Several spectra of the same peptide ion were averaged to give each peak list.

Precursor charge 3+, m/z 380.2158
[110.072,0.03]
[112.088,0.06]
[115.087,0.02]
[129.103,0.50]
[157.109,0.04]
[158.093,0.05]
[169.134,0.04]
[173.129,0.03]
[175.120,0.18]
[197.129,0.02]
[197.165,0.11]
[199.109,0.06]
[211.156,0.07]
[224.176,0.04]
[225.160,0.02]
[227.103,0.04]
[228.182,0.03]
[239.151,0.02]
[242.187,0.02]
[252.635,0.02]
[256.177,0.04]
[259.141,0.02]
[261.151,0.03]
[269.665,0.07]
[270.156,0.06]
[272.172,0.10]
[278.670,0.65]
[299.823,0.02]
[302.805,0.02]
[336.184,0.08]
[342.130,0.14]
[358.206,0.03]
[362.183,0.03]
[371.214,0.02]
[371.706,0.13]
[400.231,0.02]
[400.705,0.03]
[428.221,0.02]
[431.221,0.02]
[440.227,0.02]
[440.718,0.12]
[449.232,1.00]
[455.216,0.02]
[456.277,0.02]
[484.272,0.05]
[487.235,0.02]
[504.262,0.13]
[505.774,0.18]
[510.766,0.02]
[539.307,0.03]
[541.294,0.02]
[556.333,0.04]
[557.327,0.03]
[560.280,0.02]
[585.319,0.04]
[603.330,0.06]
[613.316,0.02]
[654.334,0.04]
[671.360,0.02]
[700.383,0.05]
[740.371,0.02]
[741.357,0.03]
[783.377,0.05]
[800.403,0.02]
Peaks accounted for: y1 +R 175.120, y2 +P 272.172, y4 +QR 556.333, y4 2+ 278.670, y5 +D 671.360, y5 2+ 336.184, y6 +E 800.403, y6 2+ 400.705, y7 2+ +P 449.232, y7 3+ 299.823, y8 2+ +L 505.774, b2 +KL 242.187, y1-H2O 157.109, y1-NH3 158.093, y4-NH3 539.307, y4-NH3 2+ 270.156, y5-NH3 654.334, y6-NH3 783.377, y7-H2O 2+ 440.227, y7-NH3 2+ 440.718, b2-H2O 224.176, b2-NH3 225.160, int PE-CO 199.109, int PE 227.103, int PED 342.130, int LPED 455.216, imm(R-NH3) 112.088, y4 isotope 557.327
Proposed peptides:
- KLPEDQRPR	high, 99%
Monoisotopic mass: 1137.6255 Da; Share of listed intensity explained: 63%

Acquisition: Organism: Escherichia coli. Fragmentation method: HCD.